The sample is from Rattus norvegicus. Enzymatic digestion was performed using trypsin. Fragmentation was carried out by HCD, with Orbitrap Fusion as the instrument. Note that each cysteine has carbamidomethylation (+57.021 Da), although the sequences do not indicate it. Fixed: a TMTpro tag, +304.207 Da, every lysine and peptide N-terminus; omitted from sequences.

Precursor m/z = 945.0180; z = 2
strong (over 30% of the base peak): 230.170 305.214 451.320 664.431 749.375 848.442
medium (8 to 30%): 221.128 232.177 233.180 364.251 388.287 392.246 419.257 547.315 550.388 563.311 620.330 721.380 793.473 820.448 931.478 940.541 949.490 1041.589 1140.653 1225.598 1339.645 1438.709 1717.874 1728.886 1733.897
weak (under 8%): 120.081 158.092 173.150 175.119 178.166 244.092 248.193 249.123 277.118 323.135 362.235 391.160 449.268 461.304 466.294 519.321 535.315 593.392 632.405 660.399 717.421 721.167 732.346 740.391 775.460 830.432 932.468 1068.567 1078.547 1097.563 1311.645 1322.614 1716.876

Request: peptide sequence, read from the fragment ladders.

A neutral mass of 1888.021 Da follows from the precursor at m/z 945.0180 with charge 2+.

We read the y series from the C-terminus, starting from water plus a proton (19.018):
y1 451.320: +432.302 = K(+304.21)
y2 550.388: +99.068 = V
y3 664.431: +114.043 = N
y4 793.473: +129.042 = E
y5 940.541: +147.068 = F
y6 1041.589: +101.048 = T
y7 1140.653: +99.064 = V
Last y ion to whole peptide (MH+): 748.38 = residues left unassigned

For the b series, read from the N-terminus and start from a proton (1.007):
b1 392.246: +391.239 = S with the terminal +304.21
b2 449.268: +57.022 = G
b3 563.311: +114.043 = N
b4 620.330: +57.019 = G
b5 749.375: +129.045 = E
b6 848.442: +99.067 = V
b7 949.490: +101.048 = T
b9 1225.598: +276.108 = possibly E + F (order not shown)
b10 1339.645: +114.047 = N
b11 1438.709: +99.064 = V
Remainder from the last b ion to MH+ minus water: 432.31 = K(+304.21)

The peptide comes out as SGNGEVTFENVK, calculated mass 1888.019 Da.

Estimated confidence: 99%
Annotation: imm. F = 120.08, internal TF-CO = 221.13, internal EN = 244.09, internal TF = 249.12, internal FE = 277.12, whole tag = 305.21, a1 = 364.25, internal FEN = 391.16, b1 = 392.25, b2 = 449.27, y1 = 451.32, a3 = 535.32, y2 = 550.39, b3 = 563.31, b4 = 620.33, y3 = 664.43, a5 = 721.38, b5-NH3 = 732.35, y11-H2O^2 = 740.39, b5 = 749.38, y4-H2O = 775.46, y4 = 793.47, a6 = 820.45, b6-H2O = 830.43, b6 = 848.44, b7-H2O = 931.48, b7-NH3 = 932.47, y5 = 940.54, b7 = 949.49, y6 = 1041.59, b8-H2O = 1078.55, y7 = 1140.65, b9 = 1225.60, a10 = 1311.65, b10-NH3 = 1322.61, b10 = 1339.65, b11 = 1438.71